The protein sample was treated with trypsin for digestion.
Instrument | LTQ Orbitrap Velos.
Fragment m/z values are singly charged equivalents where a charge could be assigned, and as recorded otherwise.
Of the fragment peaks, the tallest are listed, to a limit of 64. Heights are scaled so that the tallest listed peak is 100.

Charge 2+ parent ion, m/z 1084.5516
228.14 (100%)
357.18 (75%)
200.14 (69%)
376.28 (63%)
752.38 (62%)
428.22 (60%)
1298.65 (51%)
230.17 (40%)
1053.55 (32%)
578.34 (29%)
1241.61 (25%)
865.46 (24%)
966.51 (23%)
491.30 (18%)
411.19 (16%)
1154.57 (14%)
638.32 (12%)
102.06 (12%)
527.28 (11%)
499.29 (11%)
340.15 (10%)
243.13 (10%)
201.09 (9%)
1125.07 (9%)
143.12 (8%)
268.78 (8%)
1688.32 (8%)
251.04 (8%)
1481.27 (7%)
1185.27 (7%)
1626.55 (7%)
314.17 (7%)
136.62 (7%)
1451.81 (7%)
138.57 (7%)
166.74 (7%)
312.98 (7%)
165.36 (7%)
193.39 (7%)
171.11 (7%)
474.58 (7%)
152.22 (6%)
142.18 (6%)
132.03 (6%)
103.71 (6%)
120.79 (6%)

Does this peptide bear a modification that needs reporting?
Yes. To report: propionamide on C15 and a TMT 6/10/11-plex tag on K18.

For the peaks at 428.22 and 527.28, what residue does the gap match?
They sit 99.06 apart, and that matches valine (V) (residue mass 99.07).

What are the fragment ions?
102.06: Imm-E | 143.12: internal AV-CO | 171.11: internal AV | 200.14: a2 | 201.09: internal EA | 228.14: b2 | 230.17: cleaved tag | 243.13: internal LE | 314.17: internal LEA | 340.15: b3-NH3 | 357.18: b3 | 376.28: y1 | 411.19: b4-NH3 | 428.22: b4 | 491.30: y2 | 499.29: a5 | 527.28: b5 | 578.34: y3 | 638.32: b6-H2O | 752.38: y4 | 865.46: y5 | 966.51: y6 | 1053.55: y7 | 1298.65: y10

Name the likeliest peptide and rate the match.
NLEAVETLGSTSTIC[+71.0371]SDK[+229.1629], 0.99

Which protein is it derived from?
Sodium/potassium-transporting ATPase subunit alpha-1 (Atp1a1, Q8VDN2), residues 360 to 377; the same sequence is also encoded elsewhere (other genes: 3).

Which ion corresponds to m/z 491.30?
The peak at m/z 491.30 is assigned to y2, which represents the last 2 residues (DK), charge 1+.

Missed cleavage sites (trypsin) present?
No.